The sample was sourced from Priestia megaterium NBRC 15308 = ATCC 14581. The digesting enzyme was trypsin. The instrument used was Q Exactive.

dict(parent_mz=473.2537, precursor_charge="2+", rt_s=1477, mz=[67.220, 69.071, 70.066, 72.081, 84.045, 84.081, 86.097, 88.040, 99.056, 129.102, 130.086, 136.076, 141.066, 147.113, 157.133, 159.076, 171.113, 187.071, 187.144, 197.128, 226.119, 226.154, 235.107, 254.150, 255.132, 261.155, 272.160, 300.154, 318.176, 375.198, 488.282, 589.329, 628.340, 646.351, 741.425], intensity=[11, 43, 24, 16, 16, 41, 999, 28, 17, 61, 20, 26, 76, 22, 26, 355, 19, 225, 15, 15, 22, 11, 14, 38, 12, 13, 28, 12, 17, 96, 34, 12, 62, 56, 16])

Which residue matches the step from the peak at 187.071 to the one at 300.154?
The residue matching the gap of 113.083 is leucine or isoleucine (L/I), residue mass 113.084.

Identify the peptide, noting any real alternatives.
DAIGTIGGNK
Conf.: secure, 99%

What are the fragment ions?
84.081 (immonium K-NH3) | 86.097 (immonium L/I) | 88.040 (a1) | 129.102 (y1-H2O) | 130.086 (y1-NH3) | 147.113 (y1) | 159.076 (a2) | 171.113 (int(IG)) | 187.071 (b2) | 261.155 (y2) | 272.160 (a3) | 300.154 (b3) | 318.176 (y3) | 375.198 (y4) | 488.282 (y5) | 589.329 (y6) | 646.351 (y7) | 741.425 (y8-H2O)

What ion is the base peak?
m/z 86.097 is due to immonium L/I, that is, the immonium ion of leucine or isoleucine.

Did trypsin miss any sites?
No site was missed.

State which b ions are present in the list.
b2 and b3.

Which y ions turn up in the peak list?
y1, y2, y3, y4, y5, y6 and y7.